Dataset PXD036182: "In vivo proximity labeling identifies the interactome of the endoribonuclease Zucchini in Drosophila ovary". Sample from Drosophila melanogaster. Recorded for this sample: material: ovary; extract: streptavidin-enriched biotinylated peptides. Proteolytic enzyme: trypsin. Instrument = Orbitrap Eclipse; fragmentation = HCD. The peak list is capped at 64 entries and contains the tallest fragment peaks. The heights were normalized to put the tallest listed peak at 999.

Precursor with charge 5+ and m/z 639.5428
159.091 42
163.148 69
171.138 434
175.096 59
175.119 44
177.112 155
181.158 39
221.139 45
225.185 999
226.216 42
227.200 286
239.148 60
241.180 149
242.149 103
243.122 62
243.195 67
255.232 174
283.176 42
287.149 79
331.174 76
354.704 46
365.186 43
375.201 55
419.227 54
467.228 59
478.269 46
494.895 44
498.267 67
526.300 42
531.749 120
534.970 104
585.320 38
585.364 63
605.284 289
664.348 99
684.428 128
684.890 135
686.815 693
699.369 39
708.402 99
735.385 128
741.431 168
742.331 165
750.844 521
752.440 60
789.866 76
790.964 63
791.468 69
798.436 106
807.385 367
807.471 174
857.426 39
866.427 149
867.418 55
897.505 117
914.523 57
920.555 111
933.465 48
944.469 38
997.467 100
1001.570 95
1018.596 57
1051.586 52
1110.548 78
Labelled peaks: 175.119: y1+ +R; 467.228: y8++; 531.749: y9++ +E; 605.284: y10++ +F; 686.815: y11++ +Y; 750.844: y12++ +Q; 807.385: y13++ +L; 585.320: b5+; 699.369: b6+ +N; 798.436: b7+ +V; 897.505: b8+ +V; 684.890: b12++; 741.431: b13++ +L; 790.964: b14++ +V; 742.331: y12-NH3++; 791.468: b14++ M+1
Top candidate: LKDEVNVVKTIELVLQYFERSGTNNER
Match probability: 99%
Not ruled out: none found
Formula: C140H229N39O46 | Matched intensity: 37% | Cleavages seen: 13 of 26 | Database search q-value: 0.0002 | Organism: Drosophila melanogaster
Another precursor seems to contribute: KPTGNPLVLMMAWLM[Oxidation]AK (3+), giving 365.186: y3+; 478.269: y4+; 498.267: b5+; 664.348: y5+; 708.402: b7+; 735.385: y6+; 807.471: b8+; 866.427: y7+; 920.555: b9+; 997.467: y8+; 1110.548: y9+